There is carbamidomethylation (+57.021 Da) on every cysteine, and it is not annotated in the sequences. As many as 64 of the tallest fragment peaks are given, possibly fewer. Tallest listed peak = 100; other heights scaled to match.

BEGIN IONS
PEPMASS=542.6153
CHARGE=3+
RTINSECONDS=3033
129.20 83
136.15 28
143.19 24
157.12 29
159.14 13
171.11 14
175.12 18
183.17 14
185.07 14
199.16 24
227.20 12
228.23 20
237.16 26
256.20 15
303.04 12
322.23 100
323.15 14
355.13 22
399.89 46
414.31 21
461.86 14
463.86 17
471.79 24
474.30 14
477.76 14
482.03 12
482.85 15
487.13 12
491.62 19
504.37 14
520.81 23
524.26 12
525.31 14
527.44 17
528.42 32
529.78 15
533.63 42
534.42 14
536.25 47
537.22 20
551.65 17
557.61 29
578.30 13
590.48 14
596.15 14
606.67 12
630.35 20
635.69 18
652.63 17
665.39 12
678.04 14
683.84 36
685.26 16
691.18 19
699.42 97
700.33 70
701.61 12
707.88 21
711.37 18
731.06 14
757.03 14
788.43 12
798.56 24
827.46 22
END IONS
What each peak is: 136.15 = immonium Y, 157.12 = y1-H2O, 175.12 = y1, 228.23 = b2, 322.23 = y2, 414.31 = y6++, 463.86 = y7++, 536.25 = y4, 537.22 = y4 M+1, 578.30 = y9++, 699.42 = y5, 827.46 = y6
Interpretation: [+43.0058]-AIKDNDVKYVDFR
Estimated probability: 0.85
Competing matches: none of these [0.15]
Modifications: carbamylation on the N-terminus; Calculated monoisotopic mass: 1624.8209 Da; Mass error: +1.9 ppm; Matched intensity: 29%; Protein match: Glutamine synthetase (glnA, A0A1S1P5A7); Position in protein: 10-22; Observed mass: 1624.824 Da; Residues the ladder does not order: A1-I2, K3-D4, N5-D6, V10-D11

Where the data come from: The sample was obtained from Methylorubrum extorquens PA1. Recorded for this sample: strain: PA1; material: bacterial cells; setting: in planta (Arabidopsis thaliana phyllosphere). Proteins were cut into peptides with trypsin. The fragmentation method was HCD, and the measurements were made on Orbitrap Fusion. Fragment tolerance: 0.5 m/z.